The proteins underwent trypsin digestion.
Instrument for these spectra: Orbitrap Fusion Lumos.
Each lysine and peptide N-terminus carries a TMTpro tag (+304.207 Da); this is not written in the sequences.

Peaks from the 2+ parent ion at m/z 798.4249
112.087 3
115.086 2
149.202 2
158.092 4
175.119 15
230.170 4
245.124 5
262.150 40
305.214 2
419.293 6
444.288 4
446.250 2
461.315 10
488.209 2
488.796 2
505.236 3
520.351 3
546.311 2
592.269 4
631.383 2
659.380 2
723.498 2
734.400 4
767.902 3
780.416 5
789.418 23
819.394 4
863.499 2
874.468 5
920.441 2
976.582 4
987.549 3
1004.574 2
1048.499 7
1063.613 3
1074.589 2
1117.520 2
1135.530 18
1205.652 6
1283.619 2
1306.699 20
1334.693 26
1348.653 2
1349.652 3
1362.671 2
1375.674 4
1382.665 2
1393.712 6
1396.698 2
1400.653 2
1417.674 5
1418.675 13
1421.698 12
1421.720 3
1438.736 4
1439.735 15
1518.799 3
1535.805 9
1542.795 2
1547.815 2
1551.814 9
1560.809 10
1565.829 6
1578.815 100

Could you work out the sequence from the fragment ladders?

The precursor at m/z 798.4249 with charge 2+ has a neutral mass of 1594.835 Da.

Take water plus a proton (19.018) as the start and read the y series from the C-terminus:
y1 175.119: +156.101 = R
y2 262.150: +87.031 = S
y? 505.236: +243.086 = a gap that could be D + Q, or E + N, or G + W
y? 592.269: +87.033 = S
y? 819.394: +227.125 = a gap that could be A + R, or L/I + N, or Q + V
y? 920.441: +101.047 = T
y? 1048.499: +128.058 = a gap that could be Q, or A + G
y? 1135.530: +87.031 = S
Last y ion to MH+: 460.31 = R with the terminal +304.21

b fragments, read from the N-terminus, starting with one proton (1.007):
b1 461.315: +460.308 = R with the terminal +304.21
b? 1004.574: +543.259 = an unread stretch
b? 1205.652: +201.078 = a gap that could be N + S
b? 1334.693: +129.041 = E
b? 1421.720: +87.027 = S
Step from the final b ion to the whole peptide (MH+ - H2O): 156.11 = R

From b 1205.652, y 505.236 and the neutral mass: 114.04 = possibly N, or G + G

Putting the steps together: RS{128.058}T{227.125}S{114.04}ESR. This is not a full sequence.

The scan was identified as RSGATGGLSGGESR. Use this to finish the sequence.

The gap of 128.058 is GA, calculated 128.059.
The gap of 227.125 is GGL, calculated 227.127.
The gap of 114.04 is GG, calculated 114.043.
The peptide's calculated mass is 1594.835 Da.

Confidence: very high
Peaks accounted for:
112.087,R-NH3 immonium
158.092,y1-NH3
175.119,y1
245.124,y2-NH3
262.150,y2
305.214,cleaved tag
446.250,b7 2+
461.315,b1
488.209,y5-NH3
505.236,y5
520.351,a2
546.311,b9 2+
592.269,y6
659.380,b4-NH3
789.418,parent-H2O 2+
819.394,y9
874.468,b7-NH3
920.441,y10
976.582,a8
987.549,b8-NH3
1004.574,b8
1048.499,y12
1074.589,b9-NH3
1117.520,y13-H2O
1135.530,y13
1205.652,b11
1306.699,a12
1334.693,b12
1421.720,b13